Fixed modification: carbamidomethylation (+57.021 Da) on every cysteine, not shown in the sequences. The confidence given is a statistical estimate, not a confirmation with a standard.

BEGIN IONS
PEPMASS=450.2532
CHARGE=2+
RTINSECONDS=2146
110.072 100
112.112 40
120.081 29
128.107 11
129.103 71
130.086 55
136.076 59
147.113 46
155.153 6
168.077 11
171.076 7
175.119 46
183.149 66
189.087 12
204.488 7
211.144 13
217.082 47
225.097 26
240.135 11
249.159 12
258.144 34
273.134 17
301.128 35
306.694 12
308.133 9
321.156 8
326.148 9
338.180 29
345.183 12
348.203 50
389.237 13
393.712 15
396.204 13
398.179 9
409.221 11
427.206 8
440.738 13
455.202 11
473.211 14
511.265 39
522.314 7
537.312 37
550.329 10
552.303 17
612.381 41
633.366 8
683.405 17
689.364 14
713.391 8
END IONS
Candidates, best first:
1) [Delta:H(2)C(2)]-LAHYLEK (moderate, 70%)
2) none of these (very low, 30%)
Neutral mass: 898.492 Da
Peak identities: H immonium (110.072), y1-H2O (129.103), a2 (183.149), Y immonium (136.076), y1-NH3 (130.086), b3 (348.203), y1 (147.113), a1 (112.112), b4 (511.265), internal HY (301.128), y2-H2O (258.144), internal HY-CO (273.134), y4 (552.303), y5 (689.364), y3 (389.237), b2 (211.144), y5²⁺ (345.183)

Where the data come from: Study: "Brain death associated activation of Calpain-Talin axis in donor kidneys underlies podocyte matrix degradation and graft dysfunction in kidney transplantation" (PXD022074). Derived from Homo sapiens. Recorded for this sample: run type: fraction series; material: kidney cortex biopsy, pooled; fraction: gel slice 11. Enzyme used for proteolysis: trypsin. Spectrometer: Q Exactive HF.